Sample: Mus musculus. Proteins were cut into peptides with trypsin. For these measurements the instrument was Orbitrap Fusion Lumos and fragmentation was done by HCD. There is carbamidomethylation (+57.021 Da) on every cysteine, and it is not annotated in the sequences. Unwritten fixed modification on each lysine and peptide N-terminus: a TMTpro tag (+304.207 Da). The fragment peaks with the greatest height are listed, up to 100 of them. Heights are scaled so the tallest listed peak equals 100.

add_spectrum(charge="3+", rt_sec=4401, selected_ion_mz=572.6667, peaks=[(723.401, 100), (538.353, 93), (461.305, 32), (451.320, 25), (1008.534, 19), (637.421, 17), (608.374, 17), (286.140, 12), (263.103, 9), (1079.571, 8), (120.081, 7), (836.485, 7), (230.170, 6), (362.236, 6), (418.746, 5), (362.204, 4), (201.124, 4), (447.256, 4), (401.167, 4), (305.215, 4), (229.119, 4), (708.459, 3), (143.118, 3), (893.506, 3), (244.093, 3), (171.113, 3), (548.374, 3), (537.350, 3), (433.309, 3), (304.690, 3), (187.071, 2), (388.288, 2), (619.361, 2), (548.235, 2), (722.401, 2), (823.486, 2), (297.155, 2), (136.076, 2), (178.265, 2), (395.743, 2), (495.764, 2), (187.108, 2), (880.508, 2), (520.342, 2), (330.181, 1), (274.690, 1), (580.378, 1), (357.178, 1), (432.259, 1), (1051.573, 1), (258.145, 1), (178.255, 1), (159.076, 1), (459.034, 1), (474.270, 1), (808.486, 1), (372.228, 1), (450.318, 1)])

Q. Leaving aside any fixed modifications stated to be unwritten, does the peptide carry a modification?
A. No, there is none to report.

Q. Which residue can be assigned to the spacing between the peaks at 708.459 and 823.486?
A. The residue mass of aspartate (D) is 115.027, which matches the gap of 115.027.

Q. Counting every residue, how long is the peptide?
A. A total of 11 residues.

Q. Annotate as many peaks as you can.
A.
* 723.40 = b_4
* 538.35 = y_2
* 461.31 = b_2
* 451.32 = y_1
* 1008.53 = b_7
* 637.42 = y_3
* 608.37 = b_3
* 286.14 = int. DLG
* 263.10 = int. FD
* 1079.57 = b_8
* 120.08 = F immonium
* 836.49 = b_5
* 362.24 = b_1
* 201.12 = int. DL-CO
* 401.17 = int. DLGD
* 305.22 = whole tag
* 229.12 = int. DL
* 708.46 = y_4
* 143.12 = int. LG-CO
* 893.51 = b_6
* 244.09 = int. GDA
* 171.11 = int. LG
* 433.31 = a_2
* 187.07 = int. DA
* 823.49 = y_5
* 187.11 = int. VS
* 880.51 = y_6
* 520.34 = y_2-H2O
* 580.38 = a_3
* 357.18 = int. LGDA
* 1051.57 = a_8
* 258.15 = int. AVS
* 159.08 = int. DA-CO
* 808.49 = a_5

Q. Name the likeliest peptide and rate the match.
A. GVFDLGDAVSK, probability 99%

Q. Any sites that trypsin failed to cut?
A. Zero missed sites.

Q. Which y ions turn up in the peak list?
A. y1, y2, y3, y4, y5 and y6.

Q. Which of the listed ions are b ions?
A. b1, b2, b3, b4, b5, b6, b7 and b8.